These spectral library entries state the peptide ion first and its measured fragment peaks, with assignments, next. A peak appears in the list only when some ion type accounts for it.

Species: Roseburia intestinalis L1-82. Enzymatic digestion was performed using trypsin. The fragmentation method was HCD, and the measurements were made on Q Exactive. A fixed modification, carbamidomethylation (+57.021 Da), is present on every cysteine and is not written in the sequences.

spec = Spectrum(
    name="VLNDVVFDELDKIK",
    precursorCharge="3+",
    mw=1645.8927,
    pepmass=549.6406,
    peak_mz=np.array([185.165, 329.145, 120.081, 1007.540, 129.102, 1106.609, 213.160, 343.161, 860.471, 147.113, 745.443, 388.291, 428.213, 442.229, 130.086, 503.320, 718.380, 260.197, 553.808, 541.298, 774.923, 357.214, 504.276, 414.235, 717.877, 314.171, 358.161, 616.404, 392.145, 242.186, 473.187, 774.418, 727.435, 660.855, 1320.695, 989.531, 491.214, 425.205, 603.344, 362.172]),
    abundance=np.array([999, 678, 639, 526, 473, 414, 278, 277, 264, 215, 165, 150, 137, 135, 129, 110, 98, 80, 77, 75, 65, 62, 61, 61, 56, 55, 55, 54, 54, 47, 46, 46, 43, 41, 27, 27, 24, 24, 24, 23]),
    ion=["a2", "int(NDV)", "F immonium", "y8", "y1-H2O", "y9", "b2", "int(LND)", "y7", "y1", "y6", "y3", "int(NDVV)", "b4", "y1-NH3", "y4", "y12++ isotope", "y2", "y9++", "b5", "y13++ isotope", "int(LDK)", "y8++", "a4", "y12++", "int(DVV)", "int(DEL)", "y5", "int(FDE)", "y2-H2O", "int(DELD)", "y13++", "y6-H2O", "y11++", "y11", "y8-H2O", "int(VFDE)", "b4-NH3", "y10++", "int(VFD)"]
)
Est. probability: 99%

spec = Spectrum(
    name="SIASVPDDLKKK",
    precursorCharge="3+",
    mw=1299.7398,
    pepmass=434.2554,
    peak_mz=np.array([173.128, 422.250, 843.492, 129.102, 201.123, 240.134, 159.113, 147.113, 159.076, 328.113, 413.245, 441.197, 569.291, 697.388, 130.086, 550.820, 275.208, 631.412, 213.087, 746.441, 131.082, 169.133, 257.197, 471.784, 141.066, 187.108, 242.186, 516.387, 258.145, 272.160, 197.128, 541.815, 185.092, 825.484, 403.301]),
    abundance=np.array([999, 300, 284, 234, 166, 128, 83, 73, 72, 65, 47, 46, 41, 40, 39, 34, 33, 27, 25, 25, 24, 23, 23, 23, 20, 20, 18, 17, 15, 15, 15, 14, 14, 14, 13]),
    ion=["a2", "y7++", "y7", "y1-H2O", "b2", "int(ASV-H2O)", "int(SV-CO)", "y1", "int(AS)", "int(PDD)", "y7-H2O++", "int(PDDL)", "int(PDDLK)", "int(PDDLKK)", "y1-NH3", "y10++", "y2", "y5", "int(PD)", "y6", "int(AS-CO)", "int(VP-CO)", "y2-H2O", "y8++", "int(AS-H2O)", "int(SV)", "int(LK)", "y4", "int(ASV)", "b3", "int(VP)", "y10-H2O++", "int(PD-CO)", "y7-H2O", "y3"]
)
Est. probability: 99%